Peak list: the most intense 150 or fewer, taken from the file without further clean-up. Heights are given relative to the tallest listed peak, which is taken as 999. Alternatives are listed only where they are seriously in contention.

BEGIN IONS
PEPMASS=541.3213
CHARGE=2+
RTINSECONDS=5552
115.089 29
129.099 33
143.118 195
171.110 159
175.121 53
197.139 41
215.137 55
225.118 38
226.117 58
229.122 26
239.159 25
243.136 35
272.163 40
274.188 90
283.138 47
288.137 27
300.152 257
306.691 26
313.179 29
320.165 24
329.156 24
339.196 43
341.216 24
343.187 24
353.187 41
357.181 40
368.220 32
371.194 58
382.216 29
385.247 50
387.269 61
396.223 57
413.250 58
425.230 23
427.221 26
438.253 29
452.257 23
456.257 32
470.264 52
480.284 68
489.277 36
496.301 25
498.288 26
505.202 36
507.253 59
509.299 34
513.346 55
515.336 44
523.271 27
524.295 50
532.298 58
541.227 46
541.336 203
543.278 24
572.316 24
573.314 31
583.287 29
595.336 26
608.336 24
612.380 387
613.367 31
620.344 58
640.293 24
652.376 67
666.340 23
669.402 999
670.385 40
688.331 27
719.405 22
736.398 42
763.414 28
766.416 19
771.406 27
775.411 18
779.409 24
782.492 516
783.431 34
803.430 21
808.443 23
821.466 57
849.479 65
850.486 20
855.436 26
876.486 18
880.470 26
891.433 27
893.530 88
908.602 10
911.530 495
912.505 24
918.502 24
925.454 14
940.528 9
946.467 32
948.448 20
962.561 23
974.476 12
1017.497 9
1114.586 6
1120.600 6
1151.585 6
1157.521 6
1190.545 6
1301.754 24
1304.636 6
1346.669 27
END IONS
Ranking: {"AVELGPQIVR": "almost certain"}
Formula: C48H84N14O14
Calculated mass: 1080.6291 Da
Error: -1.0 ppm
Explained intensity: 58%
Backbone bonds with an ion: 8 of 9
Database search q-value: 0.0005
Neutral mass: 1080.628 Da
Ion assignments: a2 = 143.118 | b2 = 171.110 | y1 = 175.121 | internal PQ = 226.117 | a3 = 272.163 | y2 = 274.188 | internal GPQ = 283.138 | b3 = 300.152 | y5^2 = 306.691 | internal QIV = 341.216 | y3 = 387.269 | internal LGPQ = 396.223 | b5-H2O = 452.257 | b5 = 470.264 | y4 = 515.336 | y5 = 612.380 | y6-NH3 = 652.376 | y6 = 669.402 | y7 = 782.492 | b8 = 808.443 | y8-H2O = 893.530 | y8 = 911.530

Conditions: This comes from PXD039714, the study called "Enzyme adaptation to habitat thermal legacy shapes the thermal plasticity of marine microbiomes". The sample: organism: marine sediment microbial community; material: marine sediment proteome. Proteolytic enzyme: trypsin. The data come from TripleTOF 5600.